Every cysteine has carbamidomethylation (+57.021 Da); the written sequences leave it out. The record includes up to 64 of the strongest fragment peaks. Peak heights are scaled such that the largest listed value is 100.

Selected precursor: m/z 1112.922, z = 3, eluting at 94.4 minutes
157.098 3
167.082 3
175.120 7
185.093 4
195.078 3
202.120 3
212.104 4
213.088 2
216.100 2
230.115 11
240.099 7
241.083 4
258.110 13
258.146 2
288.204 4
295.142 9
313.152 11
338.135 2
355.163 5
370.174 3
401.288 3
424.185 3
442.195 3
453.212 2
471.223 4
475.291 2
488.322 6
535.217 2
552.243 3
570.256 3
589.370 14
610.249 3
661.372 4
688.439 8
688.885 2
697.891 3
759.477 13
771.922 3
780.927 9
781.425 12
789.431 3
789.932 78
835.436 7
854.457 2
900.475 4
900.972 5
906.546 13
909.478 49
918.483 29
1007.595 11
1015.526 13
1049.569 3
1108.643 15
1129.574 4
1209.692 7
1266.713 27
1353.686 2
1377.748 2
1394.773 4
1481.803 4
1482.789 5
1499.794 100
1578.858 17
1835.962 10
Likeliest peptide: LPREKYLTWASRQEPSQGTTTFAVTSILR - 90%
Theoretical neutral mass: 3335.7626 Da; Protein: Immunoglobulin heavy constant alpha 1 (IGHA1, P01876); Precursor neutral mass: 3335.744 Da; Residues whose order the peaks leave open: L1-R12
Ions assigned: 175.12 [y1], 288.20 [y2], 401.29 [y3], 488.32 [y4], 589.37 [y5], 688.44 [y6], 759.48 [y7], 906.55 [y8], 1007.60 [y9], 1108.64 [y10], 1209.69 [y11], 1266.71 [y12], 1394.77 [y13], 697.89 [y13^2+], 1481.80 [y14], 1578.86 [y15], 789.93 [y15^2+], 854.46 [y16^2+], 1835.96 [y17], 918.48 [y17^2+], 1377.75 [y13-NH3], 688.89 [y13-H2O^2+], 780.93 [y15-H2O^2+], 781.43 [y15-NH3^2+], 909.48 [y17-H2O^2+], 157.10 [internal-PS-CO], 167.08 [internal-PS-H2O], 185.09 [internal-PS], 216.10 [internal-SQ], 230.12 [internal-QE-CO], 240.10 [internal-QE-H2O], 258.11 [internal-QE], 258.15 [internal-EK], 295.14 [internal-PSQ-H2O], 313.15 [internal-PSQ], 355.16 [internal-QEP], 370.17 [internal-PSQG], 442.20 [internal-QEPS], 471.22 [internal-PSQGT]

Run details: Sample source (organism): Homo sapiens. Conditions of this sample: material: saliva; clinical group: healthy; fraction: 6. Fragmentation mode: HCD.